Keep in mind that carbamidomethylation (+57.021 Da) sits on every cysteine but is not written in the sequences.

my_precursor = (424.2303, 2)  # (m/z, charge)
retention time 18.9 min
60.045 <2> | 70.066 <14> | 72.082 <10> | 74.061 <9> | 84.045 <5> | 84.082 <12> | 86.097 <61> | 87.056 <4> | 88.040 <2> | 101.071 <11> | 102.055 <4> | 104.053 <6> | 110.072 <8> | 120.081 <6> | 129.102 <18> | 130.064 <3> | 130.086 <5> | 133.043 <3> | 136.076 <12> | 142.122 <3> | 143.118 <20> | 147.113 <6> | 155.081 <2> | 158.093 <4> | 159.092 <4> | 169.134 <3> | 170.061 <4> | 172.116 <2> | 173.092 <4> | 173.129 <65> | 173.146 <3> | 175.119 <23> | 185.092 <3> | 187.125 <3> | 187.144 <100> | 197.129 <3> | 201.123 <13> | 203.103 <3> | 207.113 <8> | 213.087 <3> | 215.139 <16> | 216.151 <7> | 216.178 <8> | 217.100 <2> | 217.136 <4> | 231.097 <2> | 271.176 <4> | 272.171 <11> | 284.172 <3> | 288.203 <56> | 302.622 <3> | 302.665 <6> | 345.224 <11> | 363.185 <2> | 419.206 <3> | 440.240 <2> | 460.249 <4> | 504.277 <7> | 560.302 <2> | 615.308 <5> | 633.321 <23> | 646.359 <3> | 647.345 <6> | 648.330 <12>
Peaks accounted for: 175.119 y1 +R; 288.203 y2 +I; 504.277 y4 +TD; 633.321 y5 +E; 215.139 b2 +TL; 158.093 y1-NH3; 271.176 y2-NH3; 615.308 y5-H2O; 197.129 b2-H2O; 74.061 a1; 187.144 a2; 203.103 int. ET-CO; 213.087 int. ET-H2O; 231.097 int. ET; 84.045 imm E-H2O; 86.097 imm L/I; 88.040 imm D; 102.055 imm E
Likeliest peptide: TLETDIR
ID confidence: good
Chemical formula: C35H62N10O14
Theoretical neutral mass: 846.4447 Da
Mass error: +1.6 ppm
Species: Echinococcus multilocularis
Neutral mass: 846.446 Da
Residues whose order the peaks leave open: T1-L2, T4-D5

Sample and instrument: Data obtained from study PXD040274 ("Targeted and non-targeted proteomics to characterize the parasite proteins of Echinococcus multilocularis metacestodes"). Sample organism: Echinococcus multilocularis. Recorded for this sample: material: metacestode vesicle tissue; method: nanoLC C18, Q Exactive, data-dependent label-free. Digestion was done with trypsin. Ion dissociation was performed by HCD.